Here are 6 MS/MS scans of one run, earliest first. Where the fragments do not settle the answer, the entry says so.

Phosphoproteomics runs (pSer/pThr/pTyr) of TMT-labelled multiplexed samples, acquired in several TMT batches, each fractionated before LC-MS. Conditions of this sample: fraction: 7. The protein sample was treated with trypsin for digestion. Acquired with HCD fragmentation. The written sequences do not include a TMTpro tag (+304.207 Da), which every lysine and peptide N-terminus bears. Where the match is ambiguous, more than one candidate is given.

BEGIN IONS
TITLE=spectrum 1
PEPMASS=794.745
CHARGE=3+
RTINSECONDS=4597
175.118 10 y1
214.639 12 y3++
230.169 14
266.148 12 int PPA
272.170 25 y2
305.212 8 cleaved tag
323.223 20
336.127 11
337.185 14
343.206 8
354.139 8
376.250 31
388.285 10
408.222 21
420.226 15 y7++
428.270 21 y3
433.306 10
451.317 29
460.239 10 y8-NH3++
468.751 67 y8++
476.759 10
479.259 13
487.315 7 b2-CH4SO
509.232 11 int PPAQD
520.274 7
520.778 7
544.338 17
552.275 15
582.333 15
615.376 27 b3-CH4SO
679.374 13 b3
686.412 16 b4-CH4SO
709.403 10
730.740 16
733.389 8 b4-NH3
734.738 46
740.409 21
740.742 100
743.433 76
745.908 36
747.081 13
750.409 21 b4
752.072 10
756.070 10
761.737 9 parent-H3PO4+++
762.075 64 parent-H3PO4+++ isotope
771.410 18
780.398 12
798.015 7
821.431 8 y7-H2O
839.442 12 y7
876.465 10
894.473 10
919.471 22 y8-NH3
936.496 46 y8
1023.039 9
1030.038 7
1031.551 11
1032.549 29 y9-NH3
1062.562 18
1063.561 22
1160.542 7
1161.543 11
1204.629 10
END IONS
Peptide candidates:
1. M(ox)VQAS(ph)SQSLLPPAQDRPR picked at isotope +1 0.30
2. M(ox)VQASS(ph)QSLLPPAQDRPR picked at isotope +1 0.20
3. M(ox)VQASSQS(ph)LLPPAQDRPR picked at isotope +1 0.10
Localization is not certain.

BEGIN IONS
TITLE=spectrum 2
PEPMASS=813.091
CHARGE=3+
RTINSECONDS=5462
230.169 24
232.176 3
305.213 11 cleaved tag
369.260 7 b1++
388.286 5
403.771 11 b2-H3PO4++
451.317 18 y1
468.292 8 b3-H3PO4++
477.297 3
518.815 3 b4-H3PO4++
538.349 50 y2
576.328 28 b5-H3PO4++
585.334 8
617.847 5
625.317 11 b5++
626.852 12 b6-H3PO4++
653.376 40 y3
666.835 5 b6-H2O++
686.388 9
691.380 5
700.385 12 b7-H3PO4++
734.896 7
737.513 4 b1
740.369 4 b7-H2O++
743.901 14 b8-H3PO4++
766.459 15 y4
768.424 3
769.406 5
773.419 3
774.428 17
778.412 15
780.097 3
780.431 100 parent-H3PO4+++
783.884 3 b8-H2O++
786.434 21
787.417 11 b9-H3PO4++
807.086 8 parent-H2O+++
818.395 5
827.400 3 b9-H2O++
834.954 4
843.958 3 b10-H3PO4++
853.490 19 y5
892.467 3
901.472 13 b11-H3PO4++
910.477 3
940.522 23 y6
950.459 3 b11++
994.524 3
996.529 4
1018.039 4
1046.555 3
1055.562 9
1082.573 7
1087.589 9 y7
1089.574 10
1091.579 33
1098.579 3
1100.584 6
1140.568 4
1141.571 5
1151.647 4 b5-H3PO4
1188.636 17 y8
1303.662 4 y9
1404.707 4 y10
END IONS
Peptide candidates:
1. KS(ph)ETDTFSSIDSK 0.98
Mods: phosphorylation on S2 | Elemental formula: C84[13C]21H173N18[15N]6O38P

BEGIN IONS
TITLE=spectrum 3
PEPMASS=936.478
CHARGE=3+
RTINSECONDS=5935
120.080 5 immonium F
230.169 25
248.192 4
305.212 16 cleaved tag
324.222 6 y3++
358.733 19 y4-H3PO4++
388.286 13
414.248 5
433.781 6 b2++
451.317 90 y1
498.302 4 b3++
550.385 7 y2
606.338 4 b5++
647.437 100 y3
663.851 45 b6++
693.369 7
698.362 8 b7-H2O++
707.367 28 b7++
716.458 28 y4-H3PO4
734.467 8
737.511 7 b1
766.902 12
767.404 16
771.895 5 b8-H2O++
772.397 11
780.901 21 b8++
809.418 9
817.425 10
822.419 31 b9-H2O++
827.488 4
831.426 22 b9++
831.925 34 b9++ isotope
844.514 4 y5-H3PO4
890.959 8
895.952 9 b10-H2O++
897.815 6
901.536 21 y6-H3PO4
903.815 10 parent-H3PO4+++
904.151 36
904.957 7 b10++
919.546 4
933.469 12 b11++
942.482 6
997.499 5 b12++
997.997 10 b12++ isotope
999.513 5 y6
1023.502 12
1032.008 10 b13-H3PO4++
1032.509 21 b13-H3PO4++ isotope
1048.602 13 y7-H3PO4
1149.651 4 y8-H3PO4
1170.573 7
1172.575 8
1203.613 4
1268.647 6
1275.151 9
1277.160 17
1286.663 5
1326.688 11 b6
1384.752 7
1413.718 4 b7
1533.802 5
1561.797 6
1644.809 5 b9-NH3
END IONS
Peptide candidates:
1. KEESEDSFTFGQS(ph)PVK 0.99
Mods: phosphorylation on S13 | Elemental formula: C103[13C]21H195N22[15N]6O42P

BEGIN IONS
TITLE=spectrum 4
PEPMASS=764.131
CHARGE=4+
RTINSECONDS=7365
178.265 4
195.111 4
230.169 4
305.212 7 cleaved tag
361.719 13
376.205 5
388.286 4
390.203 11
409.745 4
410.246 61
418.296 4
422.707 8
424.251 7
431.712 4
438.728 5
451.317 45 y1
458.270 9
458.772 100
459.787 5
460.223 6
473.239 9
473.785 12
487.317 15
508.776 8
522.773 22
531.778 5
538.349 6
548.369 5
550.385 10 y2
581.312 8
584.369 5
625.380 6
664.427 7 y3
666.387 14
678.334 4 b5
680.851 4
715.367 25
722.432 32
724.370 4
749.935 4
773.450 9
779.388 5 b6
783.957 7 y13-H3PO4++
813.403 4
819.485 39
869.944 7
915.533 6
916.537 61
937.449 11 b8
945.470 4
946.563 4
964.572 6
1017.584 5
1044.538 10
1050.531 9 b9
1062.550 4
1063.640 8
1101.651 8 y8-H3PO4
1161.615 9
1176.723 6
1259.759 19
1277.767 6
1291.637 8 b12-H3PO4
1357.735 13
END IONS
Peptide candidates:
1. GDGGSTTGLSAT(ph)PPASLPGS(ph)LTNVK 0.20
2. GDGGSTTGLSAT(ph)PPASLPGSLT(ph)NVK 0.15
3. GDGGSTTGLSAT(ph)PPAS(ph)LPGSLTNVK 0.10
4. GDGGSTTGLS(ph)ATPPASLPGS(ph)LTNVK 0.10
Localization is not certain.

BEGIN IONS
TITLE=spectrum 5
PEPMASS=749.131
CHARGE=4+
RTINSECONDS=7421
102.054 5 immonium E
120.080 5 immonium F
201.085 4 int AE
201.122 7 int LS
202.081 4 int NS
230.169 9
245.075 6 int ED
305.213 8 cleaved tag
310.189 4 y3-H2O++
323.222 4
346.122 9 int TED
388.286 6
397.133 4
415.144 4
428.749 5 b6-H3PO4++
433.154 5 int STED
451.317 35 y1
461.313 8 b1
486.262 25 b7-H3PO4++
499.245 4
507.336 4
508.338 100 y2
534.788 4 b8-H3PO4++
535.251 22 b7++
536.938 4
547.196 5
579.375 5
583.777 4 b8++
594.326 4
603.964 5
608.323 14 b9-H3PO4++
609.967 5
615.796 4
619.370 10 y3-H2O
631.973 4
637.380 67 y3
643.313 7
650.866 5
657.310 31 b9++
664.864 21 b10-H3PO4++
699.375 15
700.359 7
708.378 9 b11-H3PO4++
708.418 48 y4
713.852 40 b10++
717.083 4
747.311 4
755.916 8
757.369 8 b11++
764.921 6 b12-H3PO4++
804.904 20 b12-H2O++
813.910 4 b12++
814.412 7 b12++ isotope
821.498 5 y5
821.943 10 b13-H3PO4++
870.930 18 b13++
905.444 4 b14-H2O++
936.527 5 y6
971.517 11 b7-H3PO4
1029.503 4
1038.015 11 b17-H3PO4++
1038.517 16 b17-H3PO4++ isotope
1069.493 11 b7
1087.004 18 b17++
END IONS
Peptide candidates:
1. RPAAS(ph)SDPFLSLNSTEDLAEGK 0.60
2. RPAASS(ph)DPFLSLNSTEDLAEGK 0.40
Localization is not certain.

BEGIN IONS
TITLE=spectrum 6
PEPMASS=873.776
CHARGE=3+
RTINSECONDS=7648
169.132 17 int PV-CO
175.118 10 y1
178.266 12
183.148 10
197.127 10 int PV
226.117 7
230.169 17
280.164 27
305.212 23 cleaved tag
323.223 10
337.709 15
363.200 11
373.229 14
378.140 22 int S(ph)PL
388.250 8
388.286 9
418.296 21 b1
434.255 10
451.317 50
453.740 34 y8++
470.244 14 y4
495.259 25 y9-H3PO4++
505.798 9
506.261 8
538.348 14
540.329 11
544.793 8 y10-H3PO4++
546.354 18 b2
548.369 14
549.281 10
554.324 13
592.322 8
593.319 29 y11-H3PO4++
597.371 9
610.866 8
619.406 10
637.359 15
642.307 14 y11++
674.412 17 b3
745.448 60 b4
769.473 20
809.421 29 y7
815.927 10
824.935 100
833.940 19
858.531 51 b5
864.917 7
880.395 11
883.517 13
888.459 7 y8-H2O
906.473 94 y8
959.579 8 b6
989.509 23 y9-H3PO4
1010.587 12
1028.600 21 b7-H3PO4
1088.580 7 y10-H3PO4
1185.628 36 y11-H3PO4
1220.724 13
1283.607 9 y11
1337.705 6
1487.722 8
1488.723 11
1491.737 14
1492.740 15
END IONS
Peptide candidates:
1. IQQALTS(ph)PLPVT(ph)PPLEGTHR 0.95
Mods: phosphorylation on S7 and phosphorylation on T12 | Elemental formula: C104[13C]7H186N28[15N]2O38P2